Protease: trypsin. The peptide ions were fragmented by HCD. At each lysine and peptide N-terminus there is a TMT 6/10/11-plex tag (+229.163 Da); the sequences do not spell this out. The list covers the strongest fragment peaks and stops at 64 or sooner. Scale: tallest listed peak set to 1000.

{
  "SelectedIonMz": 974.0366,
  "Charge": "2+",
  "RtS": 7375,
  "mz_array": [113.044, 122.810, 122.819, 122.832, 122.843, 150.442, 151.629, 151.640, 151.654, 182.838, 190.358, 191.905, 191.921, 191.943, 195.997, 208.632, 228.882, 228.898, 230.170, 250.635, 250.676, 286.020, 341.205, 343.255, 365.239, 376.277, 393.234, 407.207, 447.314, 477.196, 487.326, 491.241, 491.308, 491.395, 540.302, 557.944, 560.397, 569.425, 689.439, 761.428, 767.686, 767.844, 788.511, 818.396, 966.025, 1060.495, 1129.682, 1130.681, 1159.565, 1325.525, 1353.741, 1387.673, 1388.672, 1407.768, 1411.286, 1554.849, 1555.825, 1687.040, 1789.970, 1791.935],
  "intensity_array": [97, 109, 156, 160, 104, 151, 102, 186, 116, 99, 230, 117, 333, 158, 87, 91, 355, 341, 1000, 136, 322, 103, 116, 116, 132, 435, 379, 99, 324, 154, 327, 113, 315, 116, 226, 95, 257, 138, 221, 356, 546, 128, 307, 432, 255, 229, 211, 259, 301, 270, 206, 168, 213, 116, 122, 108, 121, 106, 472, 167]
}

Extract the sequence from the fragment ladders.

Precursor neutral mass is 1946.059 Da (m/z 974.0366, charge state 2+).

The y series is read from the C-terminus and starts from water plus a proton (19.018):
y1 376.277: +357.259 = K(+229.16)
y2 447.314: +71.037 = A
y3 560.397: +113.083 = L/I
y4 689.439: +129.042 = E
y5 788.511: +99.072 = V
y? 1129.682: +341.171 = a gap (residues unknown)
y? 1407.768: +278.086 = a gap that could be D + Y, or M + M(+15.99)
y? 1554.849: +147.081 = F
Gap between the last y ion and the whole peptide (MH+): 392.22 = Y with the terminal +229.16

b ions read from the N-terminal end; the starting point is a proton (1.007):
b1 393.234: +392.227 = Y with the terminal +229.16
b2 540.302: +147.068 = F
b4 818.396: +278.094 = a gap that could be D + Y, or F + M, or M + M(+15.99)
b6 1060.495: +242.099 = a gap that could be N + Q
b7 1159.565: +99.070 = V
b9 1387.673: +228.108 = a gap that could be D + L/I, or E + V, or M + P
Last b -> MH+ - H2O (whole peptide): 541.38 = a gap (residues unknown)

What the steps support is YF{278.094}{242.099}VVELAK; they leave the rest open. Any L could be I.

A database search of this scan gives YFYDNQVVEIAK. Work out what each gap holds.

Gap 278.094 -> YD (278.090)
Gap 242.099 -> NQ (242.102)
Peptide mass: 1946.056 Da (calculated).

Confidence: high
Matched peaks: 230.170 [intact tag], 365.239 [a1], 376.277 [y1], 393.234 [b1], 447.314 [y2], 540.302 [b2], 560.397 [y3], 689.439 [y4], 788.511 [y5], 818.396 [b4], 1060.495 [b6], 1129.682 [y8], 1130.681 [y8 M+1], 1159.565 [b7], 1387.673 [b9], 1388.672 [b9 M+1], 1407.768 [y10], 1554.849 [y11]